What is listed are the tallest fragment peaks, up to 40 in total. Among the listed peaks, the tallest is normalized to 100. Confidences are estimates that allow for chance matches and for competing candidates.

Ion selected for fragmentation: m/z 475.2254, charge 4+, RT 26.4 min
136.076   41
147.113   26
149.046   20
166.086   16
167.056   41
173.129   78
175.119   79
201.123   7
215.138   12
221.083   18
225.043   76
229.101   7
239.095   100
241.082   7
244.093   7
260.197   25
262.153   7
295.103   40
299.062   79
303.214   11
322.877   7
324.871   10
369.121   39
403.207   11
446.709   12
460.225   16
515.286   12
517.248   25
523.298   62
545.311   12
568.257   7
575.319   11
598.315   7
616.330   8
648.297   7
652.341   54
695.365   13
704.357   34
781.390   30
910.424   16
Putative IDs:
1. SLKGETEENEEEGYKR [0.99]
Chemical formula: C78H124N22O33; Calculated mass: 1896.8701 Da; Explained intensity: 39%; Cleavages seen: 9 of 15; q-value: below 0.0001; Precursor neutral mass: 1896.872 Da; Residues whose order the peaks leave open: S1-L2, K3-E5, E7-N9, G13-Y14
Explained peaks:
175.119: y1
303.214: y2
523.298: y4
262.153: y4^2
652.341: y5
781.390: y6
910.424: y7
201.123: b2
515.286: b5
616.330: b6
446.709: y7-18^2
568.257: y9-18^2
598.315: b6-18
173.129: a2
136.076: imm. Y

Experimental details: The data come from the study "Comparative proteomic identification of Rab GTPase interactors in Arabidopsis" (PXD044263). The sample was sourced from Arabidopsis thaliana. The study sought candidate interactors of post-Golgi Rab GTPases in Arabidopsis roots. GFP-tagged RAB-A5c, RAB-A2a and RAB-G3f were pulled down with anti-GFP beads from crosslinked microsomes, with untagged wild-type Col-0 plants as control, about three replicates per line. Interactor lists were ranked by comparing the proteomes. Sample details: strain: Col-0; material: roots; treatment: naphthyl acetic acid; dose: 5 µM; time: 3 days after treatment (17 days growth); medium: 0.3x Murashige and Skoog, 1% sucrose, liquid; extract: anti-GFP co-immunoprecipitation of crosslinked microsomes. The digesting enzyme was trypsin. The peptides were measured on Q Exactive.